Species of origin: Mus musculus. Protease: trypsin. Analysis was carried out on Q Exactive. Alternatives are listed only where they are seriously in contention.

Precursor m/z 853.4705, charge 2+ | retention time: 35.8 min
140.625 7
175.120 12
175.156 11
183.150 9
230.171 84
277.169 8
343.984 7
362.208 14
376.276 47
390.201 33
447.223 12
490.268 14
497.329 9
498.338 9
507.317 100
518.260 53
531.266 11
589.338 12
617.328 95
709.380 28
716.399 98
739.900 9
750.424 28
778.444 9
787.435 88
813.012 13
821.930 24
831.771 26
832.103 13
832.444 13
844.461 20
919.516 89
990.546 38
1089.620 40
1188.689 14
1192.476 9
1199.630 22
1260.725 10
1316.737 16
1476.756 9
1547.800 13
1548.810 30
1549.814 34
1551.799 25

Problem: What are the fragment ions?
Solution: whole tag 230.171, a1+ 362.208, y1+ 376.276, b1+ 390.201, b2+ 447.223, a3+ 490.268, y2+ 507.317, b3+ 518.260, a4+ 589.338, b4+ 617.328, y4+ 709.380, b5+ 716.399, b6+ 787.435, prec-H2O++ 844.461, y6+ 919.516, y7+ 990.546, y8+ 1089.620, y9+ 1188.689, b10+ 1199.630, y11+ 1316.737

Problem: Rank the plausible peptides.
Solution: (+229.16)-C(+57.02)GAVVAPISDMK(+229.16)
Reliability: 99%